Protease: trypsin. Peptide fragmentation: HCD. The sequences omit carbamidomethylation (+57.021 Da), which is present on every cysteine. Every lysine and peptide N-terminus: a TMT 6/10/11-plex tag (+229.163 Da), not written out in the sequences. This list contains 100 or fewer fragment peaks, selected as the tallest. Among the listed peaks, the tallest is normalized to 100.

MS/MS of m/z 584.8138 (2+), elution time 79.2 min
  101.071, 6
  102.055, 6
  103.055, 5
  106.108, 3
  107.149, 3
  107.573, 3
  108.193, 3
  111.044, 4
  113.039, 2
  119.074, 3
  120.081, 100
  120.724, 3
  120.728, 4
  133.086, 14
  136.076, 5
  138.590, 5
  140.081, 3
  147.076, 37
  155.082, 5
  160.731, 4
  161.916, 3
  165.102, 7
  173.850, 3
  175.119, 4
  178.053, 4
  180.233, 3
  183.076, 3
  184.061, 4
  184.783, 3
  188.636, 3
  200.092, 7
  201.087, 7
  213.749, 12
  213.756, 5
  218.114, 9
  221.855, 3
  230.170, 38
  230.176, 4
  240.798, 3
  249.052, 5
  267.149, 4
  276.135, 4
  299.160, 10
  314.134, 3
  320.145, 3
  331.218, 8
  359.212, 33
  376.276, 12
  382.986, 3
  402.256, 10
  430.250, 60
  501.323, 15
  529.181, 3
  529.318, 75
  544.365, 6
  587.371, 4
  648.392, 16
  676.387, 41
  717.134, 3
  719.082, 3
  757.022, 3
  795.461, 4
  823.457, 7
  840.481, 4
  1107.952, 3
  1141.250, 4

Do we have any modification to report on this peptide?
Modifications to report: none.

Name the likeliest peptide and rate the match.
EAVFFQAQ, probability 98%

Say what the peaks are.
101.07 -> immonium Q, 102.06 -> immonium E, 120.08 -> immonium F, 147.08 -> y1, 201.09 -> y2-NH3, 218.11 -> y2, 230.17 -> intact tag, 276.14 -> internal FQ, 331.22 -> a1, 359.21 -> b1, 402.26 -> a2, 430.25 -> b2, 501.32 -> a3, 529.32 -> b3, 648.39 -> a4, 676.39 -> b4, 795.46 -> a5, 823.46 -> b5

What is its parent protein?
DNA-directed RNA polymerase II subunit RPB9 (Polr2I, P36958), residues 97 to 104 (other genes whose proteins hold it: 1).

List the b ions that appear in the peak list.
b1, b2, b3, b4 and b5.

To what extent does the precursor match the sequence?
theoretical_mz=584.8136; error=+0.3 ppm.